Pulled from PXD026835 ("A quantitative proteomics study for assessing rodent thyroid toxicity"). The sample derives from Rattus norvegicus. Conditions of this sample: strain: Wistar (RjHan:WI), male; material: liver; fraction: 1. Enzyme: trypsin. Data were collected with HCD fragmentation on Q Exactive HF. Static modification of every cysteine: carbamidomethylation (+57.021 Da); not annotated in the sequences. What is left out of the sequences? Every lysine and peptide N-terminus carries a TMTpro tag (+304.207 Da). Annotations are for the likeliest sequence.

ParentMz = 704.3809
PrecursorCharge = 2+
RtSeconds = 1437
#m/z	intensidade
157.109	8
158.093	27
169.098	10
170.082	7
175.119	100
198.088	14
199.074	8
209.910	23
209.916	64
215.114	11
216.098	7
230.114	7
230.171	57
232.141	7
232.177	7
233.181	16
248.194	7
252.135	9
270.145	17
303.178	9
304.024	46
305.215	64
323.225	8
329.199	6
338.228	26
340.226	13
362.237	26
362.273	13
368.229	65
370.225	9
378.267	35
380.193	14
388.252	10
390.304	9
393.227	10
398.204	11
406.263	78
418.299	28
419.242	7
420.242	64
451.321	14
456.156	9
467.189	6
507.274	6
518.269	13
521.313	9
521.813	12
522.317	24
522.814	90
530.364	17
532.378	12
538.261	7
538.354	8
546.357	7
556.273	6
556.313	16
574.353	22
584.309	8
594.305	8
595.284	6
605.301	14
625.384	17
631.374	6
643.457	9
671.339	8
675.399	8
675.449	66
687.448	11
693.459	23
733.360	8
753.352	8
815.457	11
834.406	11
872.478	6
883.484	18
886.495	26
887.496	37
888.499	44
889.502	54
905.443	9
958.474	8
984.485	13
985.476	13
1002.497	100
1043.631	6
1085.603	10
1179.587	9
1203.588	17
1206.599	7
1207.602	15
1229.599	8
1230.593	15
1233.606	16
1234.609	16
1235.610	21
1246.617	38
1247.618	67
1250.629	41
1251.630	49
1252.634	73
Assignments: 175.119 -> y1 +R | 232.141 -> y2 +G | 303.178 -> y3 +A | 518.269 -> y6 +AGS | 605.301 -> y7 +S | 733.360 -> y8 +Q | 834.406 -> y9 +T | 905.443 -> y10 +A | 1002.497 -> y11 +P | 406.263 -> b1 +T | 574.353 -> b3 +PA | 675.399 -> b4 +T | 157.109 -> y1-H2O | 158.093 -> y1-NH3 | 215.114 -> y2-NH3 | 984.485 -> y11-H2O | 985.476 -> y11-NH3 | 872.478 -> b6-H2O | 378.267 -> a1 | 546.357 -> a3 | 198.088 -> internal SAG-H2O | 216.098 -> internal SAG | 252.135 -> internal PAT-H2O | 270.145 -> internal PAT | 398.204 -> internal PATQ | 556.273 -> internal PATQSA | 305.215 -> whole tag
Matches:
1) TPATQSAGSAGR | 0.99
Calculated mass: 1406.7438 Da; Error: +2.4 ppm; Share of listed intensity explained: 29%; Bond coverage: 9 of 11; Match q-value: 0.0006; Source protein: Cordon-bleu WH2 repeat protein-like 1 (Cobll1, A0A8I5ZL13); Protein positions: 16-27; Order not fixed by the main ion series: A7-S9